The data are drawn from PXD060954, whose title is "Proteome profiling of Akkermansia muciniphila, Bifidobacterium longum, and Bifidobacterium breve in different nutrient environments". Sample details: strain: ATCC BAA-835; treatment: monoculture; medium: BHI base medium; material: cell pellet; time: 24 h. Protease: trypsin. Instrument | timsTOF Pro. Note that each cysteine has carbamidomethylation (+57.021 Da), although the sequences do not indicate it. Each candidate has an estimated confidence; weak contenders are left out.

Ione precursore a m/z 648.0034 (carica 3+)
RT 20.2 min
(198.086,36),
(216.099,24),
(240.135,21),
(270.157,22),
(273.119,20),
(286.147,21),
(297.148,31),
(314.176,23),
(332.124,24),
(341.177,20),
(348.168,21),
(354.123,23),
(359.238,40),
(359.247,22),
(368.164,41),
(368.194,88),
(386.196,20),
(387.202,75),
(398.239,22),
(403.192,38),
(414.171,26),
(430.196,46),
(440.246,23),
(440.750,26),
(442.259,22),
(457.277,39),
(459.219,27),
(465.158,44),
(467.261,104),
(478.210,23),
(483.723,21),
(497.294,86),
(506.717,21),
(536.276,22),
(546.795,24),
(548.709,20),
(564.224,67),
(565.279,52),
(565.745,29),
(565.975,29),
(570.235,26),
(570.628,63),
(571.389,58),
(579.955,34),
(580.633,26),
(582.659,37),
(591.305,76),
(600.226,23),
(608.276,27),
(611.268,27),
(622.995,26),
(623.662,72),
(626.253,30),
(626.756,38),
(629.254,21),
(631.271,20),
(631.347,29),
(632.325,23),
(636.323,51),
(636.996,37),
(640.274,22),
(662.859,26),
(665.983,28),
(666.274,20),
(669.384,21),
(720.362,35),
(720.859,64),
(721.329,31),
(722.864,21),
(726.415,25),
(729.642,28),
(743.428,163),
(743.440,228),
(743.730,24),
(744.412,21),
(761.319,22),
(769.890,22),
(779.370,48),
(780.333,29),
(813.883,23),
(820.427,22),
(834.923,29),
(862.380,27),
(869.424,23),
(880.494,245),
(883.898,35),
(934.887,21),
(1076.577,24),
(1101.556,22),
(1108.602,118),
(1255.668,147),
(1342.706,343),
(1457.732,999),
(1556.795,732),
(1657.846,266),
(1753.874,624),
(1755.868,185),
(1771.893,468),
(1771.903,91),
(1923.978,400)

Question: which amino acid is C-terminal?
Arginine (R)

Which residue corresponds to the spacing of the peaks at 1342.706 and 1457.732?
Between the peaks lies a gap of 115.026, matching aspartate (D), for which the residue mass is 115.027.

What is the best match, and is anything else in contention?
GINTVDSFDIHGDIVALR
Probability: 99%

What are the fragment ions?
{"y3": 359.238, "y5": 571.389, "y7": 743.440, "y8": 880.494, "y8²⁺": 440.750, "y9²⁺": 497.294, "y10": 1108.602, "y11": 1255.668, "y12": 1342.706, "y13": 1457.732, "y14": 1556.795, "y15": 1657.846, "y16": 1771.893, "b4": 386.196, "y6-NH3": 669.384, "y7-NH3": 726.415, "y12-H2O²⁺": 662.859, "y13-H2O²⁺": 720.362, "y13-NH3²⁺": 720.859, "y14-H2O²⁺": 769.890, "y15-H2O²⁺": 820.427, "y16-H2O": 1753.874, "b4-H2O": 368.194, "b5-H2O": 467.261, "int(NT-H2O)": 198.086, "int(NT)": 216.099, "int(DSFD)": 465.158}

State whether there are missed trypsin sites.
No site was missed.

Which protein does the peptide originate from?
Meso-diaminopimelate D-dehydrogenase (Amuc_0581, B2UPE1), residues 78 to 95.

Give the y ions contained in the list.
y3, y5, y7, y8, y9, y10, y11, y12, y13, y14, y15 and y16.